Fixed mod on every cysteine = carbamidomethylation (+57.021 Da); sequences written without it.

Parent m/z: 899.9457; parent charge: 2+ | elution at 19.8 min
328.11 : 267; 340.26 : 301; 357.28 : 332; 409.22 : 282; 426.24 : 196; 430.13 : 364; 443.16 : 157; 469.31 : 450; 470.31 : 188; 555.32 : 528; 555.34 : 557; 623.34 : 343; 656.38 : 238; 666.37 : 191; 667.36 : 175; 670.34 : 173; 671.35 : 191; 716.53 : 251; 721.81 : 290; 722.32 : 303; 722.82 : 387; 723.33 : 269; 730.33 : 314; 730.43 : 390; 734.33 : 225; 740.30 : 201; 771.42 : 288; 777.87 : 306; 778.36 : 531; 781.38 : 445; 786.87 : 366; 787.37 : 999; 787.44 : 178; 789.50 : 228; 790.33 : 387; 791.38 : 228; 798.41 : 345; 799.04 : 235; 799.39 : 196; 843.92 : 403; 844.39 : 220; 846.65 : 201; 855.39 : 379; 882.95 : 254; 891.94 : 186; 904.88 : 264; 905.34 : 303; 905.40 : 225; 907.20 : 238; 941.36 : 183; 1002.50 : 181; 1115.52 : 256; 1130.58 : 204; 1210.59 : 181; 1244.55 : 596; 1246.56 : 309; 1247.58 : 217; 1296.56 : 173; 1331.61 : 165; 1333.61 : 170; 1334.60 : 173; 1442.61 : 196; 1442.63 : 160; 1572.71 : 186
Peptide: LLLQSEDTTQDSLHAK
Probability: 90%
Other contenders: none in contention
PTMs: none
Share of listed intensity explained: 41%
Measured neutral mass: 1797.877 Da
Order not fixed by the main ion series: Q4-S5, L13-H14, A15-K16
What each peak is:
- b(3), 340.26
- SLHA internal, 409.22
- y(5), 555.32
- b(5), 555.34
- b(6)-18, 666.37
- b(6)-17, 667.36
- y(6), 670.34
- y(13)-17(2+), 721.81
- y(13)-17(2+) M+1, 722.32
- y(13)-17(2+) M+2, 722.82
- y(13)(2+), 730.33
- a(7), 771.42
- y(14)-18(2+), 777.87
- y(14)-17(2+), 778.36
- y(7)-17, 781.38
- y(14)(2+), 786.87
- b(14)(2+), 791.38
- y(7), 798.41
- b(7), 799.39
- y(10), 1115.52
- y(11), 1244.55
- b(12), 1331.61
- y(13)-17, 1442.63
- y(14), 1572.71

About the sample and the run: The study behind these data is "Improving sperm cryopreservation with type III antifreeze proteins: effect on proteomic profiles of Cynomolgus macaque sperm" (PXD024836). Conditions of this sample: organism: Macaca fascicularis; material: sperm. Peptides were generated by digestion with trypsin. The experiment used timsTOF Pro as its mass spectrometer.